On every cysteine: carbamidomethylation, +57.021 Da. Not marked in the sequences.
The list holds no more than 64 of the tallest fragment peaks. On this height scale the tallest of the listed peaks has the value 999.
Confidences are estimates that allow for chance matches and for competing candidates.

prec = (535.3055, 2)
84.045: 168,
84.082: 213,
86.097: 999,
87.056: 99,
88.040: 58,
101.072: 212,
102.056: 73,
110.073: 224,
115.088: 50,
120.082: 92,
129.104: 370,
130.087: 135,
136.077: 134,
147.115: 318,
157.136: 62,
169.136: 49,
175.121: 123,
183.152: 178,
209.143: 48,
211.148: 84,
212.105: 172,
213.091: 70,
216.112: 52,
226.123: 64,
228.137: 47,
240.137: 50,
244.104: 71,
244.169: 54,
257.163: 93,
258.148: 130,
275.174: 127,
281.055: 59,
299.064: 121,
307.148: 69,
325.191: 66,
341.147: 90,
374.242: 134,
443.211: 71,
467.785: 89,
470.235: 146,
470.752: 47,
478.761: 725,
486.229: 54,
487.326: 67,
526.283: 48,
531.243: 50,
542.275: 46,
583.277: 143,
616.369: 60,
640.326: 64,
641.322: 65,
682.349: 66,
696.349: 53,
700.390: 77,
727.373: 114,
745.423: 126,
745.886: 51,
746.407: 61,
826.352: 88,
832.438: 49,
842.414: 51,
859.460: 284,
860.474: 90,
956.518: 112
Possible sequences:
* LPNEEIVQK [firm]
Mods: none | Formula: C47H80N12O16 | Protein's organism: Homo sapiens | Precursor neutral mass: 1068.596 Da | Cleavage: one end was not made by the enzyme
Matched peaks: 86.097 -> immonium L/I, 478.761 -> y8 2+, 129.104 -> y1-H2O, 147.115 -> y1, 859.460 -> y7, 84.082 -> immonium K-NH3, 101.072 -> immonium Q, 183.152 -> a2, 212.105 -> int PN, 84.045 -> immonium E-H2O, 470.235 -> y8-NH3 2+, 583.277 -> b5, 130.087 -> y1-NH3, 374.242 -> y3, 258.148 -> y2-NH3, 275.174 -> y2, 745.423 -> y6, 956.518 -> y8, 87.056 -> immonium N, 257.163 -> y2-H2O, 341.147 -> int PNE, 211.148 -> b2, 102.056 -> immonium E, 487.326 -> y4, 325.191 -> b3, 682.349 -> int PNEEIV, 616.369 -> y5, 244.169 -> y4 2+, 696.349 -> b6, 842.414 -> y7-NH3, 228.137 -> int VQ

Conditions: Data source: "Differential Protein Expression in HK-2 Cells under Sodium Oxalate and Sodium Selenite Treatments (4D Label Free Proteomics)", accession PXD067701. Organism of origin: Homo sapiens. Sample details: strain: HK-2; material: cells; treatment: sodium oxalate. Digestion was done with trypsin. Instrument and fragmentation method: Q Exactive, HCD.